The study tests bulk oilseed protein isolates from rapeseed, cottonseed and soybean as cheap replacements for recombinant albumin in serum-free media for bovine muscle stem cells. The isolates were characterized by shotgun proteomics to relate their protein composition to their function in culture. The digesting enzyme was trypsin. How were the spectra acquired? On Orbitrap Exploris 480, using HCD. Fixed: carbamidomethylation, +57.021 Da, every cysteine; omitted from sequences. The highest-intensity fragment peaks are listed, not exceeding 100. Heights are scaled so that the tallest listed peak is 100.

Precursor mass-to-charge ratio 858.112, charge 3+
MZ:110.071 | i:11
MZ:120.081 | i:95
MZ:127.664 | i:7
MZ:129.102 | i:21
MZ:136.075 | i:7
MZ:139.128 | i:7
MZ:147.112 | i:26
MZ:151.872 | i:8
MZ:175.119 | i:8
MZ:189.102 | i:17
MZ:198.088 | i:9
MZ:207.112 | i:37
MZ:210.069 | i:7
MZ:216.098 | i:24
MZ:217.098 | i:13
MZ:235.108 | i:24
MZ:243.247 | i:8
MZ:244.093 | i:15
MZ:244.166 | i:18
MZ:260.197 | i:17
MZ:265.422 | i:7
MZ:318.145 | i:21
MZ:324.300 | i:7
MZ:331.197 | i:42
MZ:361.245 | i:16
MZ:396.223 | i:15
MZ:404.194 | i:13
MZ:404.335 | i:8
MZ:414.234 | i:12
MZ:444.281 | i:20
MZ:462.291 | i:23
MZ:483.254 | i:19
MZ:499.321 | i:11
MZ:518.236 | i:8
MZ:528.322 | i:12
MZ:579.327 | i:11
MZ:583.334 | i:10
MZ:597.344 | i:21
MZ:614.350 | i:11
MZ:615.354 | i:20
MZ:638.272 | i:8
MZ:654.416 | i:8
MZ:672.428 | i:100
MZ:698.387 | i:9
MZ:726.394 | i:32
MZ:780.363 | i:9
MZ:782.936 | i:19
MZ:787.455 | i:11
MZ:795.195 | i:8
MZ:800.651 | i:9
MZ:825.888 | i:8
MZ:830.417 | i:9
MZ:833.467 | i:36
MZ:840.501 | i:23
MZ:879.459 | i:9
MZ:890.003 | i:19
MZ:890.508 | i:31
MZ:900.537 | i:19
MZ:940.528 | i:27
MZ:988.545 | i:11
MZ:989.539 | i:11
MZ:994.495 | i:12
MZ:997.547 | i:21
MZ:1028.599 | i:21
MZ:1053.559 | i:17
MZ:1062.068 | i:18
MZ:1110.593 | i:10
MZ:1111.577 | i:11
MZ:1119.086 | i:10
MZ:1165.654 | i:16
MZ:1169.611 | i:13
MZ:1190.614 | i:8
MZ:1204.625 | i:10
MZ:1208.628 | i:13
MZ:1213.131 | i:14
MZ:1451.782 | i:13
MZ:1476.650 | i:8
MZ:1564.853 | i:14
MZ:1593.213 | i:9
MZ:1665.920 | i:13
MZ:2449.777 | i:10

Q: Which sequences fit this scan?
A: FSTNENTLTLGTQHQLDPLTTLK
ID confidence: 99%
Also possible: n/a

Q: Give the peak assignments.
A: 110.071 (immonium H); 120.081 (immonium F); 129.102 (y1-H2O); 147.112 (y1); 198.088 (internal-TN-H2O); 207.112 (a2); 216.098 (internal-TN); 217.098 (b2-H2O); 235.108 (b2); 244.093 (internal-NE); 260.197 (y2); 318.145 (b3-H2O); 361.245 (y3); 444.281 (y4-H2O); 462.291 (y4); 583.334 (y10(2+)); 654.416 (y6-H2O); 672.428 (y6); 726.394 (y13(2+)); 782.936 (y14(2+)); 787.455 (y7); 833.467 (y15(2+)); 890.003 (y16(2+)); 890.508 (y16(2+) iso1); 900.537 (y8); 940.528 (y17(2+)); 988.545 (y18-H2O(2+)); 997.547 (y18(2+)); 1028.599 (y9); 1053.559 (y19-NH3(2+)); 1062.068 (y19(2+)); 1119.086 (y20(2+)); 1165.654 (y10); 1169.611 (y21(2+)); 1213.131 (y22(2+)); 1451.782 (y13); 1564.853 (y14); 1665.920 (y15)

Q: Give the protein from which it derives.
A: Uncharacterized protein (LOC100777928, I1N4A7, Glycine max), residues 206 to 228; number of other genes with the same peptide: 4.